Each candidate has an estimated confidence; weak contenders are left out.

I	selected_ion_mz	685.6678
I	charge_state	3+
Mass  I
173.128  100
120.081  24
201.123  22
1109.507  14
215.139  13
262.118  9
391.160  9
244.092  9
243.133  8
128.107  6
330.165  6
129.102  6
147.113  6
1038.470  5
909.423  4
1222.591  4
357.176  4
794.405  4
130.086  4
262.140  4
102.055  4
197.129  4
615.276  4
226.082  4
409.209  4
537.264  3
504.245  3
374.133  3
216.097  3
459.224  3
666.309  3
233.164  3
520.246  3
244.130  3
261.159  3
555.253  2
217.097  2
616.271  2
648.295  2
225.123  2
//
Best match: SIELFNEIAEDKEQFDK
Confidence in the match: 99%
Close rivals: none in contention
PTMs: none | Molecular formula: C91H139N21O33 | Theoretical neutral mass: 2053.9844 Da | Precursor error: -1.4 ppm | Cleavages seen: 12 of 16 | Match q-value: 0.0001 | Source protein: Heat shock protein 80 (hsp80, Q1K7L5) | Location: 396-412 | Order not shown by the fragments: S1-I2, L4-E7
Assignments:
| m/z | ion |
|---|---|
| 102.06 | imm(E) |
| 120.08 | imm(F) |
| 129.10 | y1-H2O |
| 130.09 | y1-NH3 |
| 147.11 | y1 |
| 173.13 | a2 |
| 201.12 | b2 |
| 215.14 | internal IE-CO |
| 216.10 | internal NE-CO |
| 225.12 | internal IE-H2O |
| 226.08 | internal NE-H2O |
| 233.16 | internal LF-CO |
| 243.13 | internal IE |
| 244.09 | internal NE |
| 244.13 | y2-H2O |
| 261.16 | internal LF |
| 262.12 | internal FN |
| 262.14 | y2 |
| 330.17 | b3 |
| 357.18 | internal NEI |
| 391.16 | internal FNE |
| 409.21 | y3 |
| 504.25 | internal ELFN |
| 520.25 | y4-NH3 |
| 537.26 | y4 |
| 555.25 | y9^2 |
| 648.30 | y5-H2O |
| 666.31 | y5 |
| 794.41 | y6 |
| 909.42 | y7 |
| 1038.47 | y8 |
| 1109.51 | y9 |
| 1222.59 | y10 |

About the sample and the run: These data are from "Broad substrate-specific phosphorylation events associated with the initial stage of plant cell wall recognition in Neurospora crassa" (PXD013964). This sample is of Neurospora crassa origin. Conditions of this sample: strain: FGSC 2489; genotype: wild type; medium: Vogel's salts, pre-grown on 2% sucrose; treatment: glucomannodextrins; dose: 2 mM; time: 2 minute. Proteins were subjected to digestion with trypsin. Instrument of acquisition: Q Exactive.